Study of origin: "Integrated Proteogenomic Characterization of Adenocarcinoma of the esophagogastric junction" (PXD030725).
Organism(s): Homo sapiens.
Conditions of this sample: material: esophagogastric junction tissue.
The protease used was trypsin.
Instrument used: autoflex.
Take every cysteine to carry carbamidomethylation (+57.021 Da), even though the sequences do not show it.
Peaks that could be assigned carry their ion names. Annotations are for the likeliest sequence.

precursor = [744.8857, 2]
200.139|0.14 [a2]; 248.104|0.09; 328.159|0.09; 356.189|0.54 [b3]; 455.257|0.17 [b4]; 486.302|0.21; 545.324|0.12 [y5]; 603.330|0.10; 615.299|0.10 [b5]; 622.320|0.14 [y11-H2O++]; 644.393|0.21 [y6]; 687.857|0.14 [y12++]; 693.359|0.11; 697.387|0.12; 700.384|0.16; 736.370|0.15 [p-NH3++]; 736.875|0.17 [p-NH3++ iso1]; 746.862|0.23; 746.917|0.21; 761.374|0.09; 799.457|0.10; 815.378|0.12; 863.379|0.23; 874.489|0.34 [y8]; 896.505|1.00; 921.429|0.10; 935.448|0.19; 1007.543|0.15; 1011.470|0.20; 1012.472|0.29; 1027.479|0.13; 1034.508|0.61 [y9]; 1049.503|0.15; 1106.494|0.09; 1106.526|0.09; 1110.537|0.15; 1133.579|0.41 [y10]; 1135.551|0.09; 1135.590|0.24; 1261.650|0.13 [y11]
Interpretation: NLQVCTEVGLVEK
Certainty: high
Modified residues: only the fixed ones
Monoisotopic mass: 1487.7654 Da
Precursor error: -5.7 ppm
Backbone bonds with an ion: 7 of 12
Organism: Homo sapiens
Order not shown by the fragments: T6-E7, G9-K13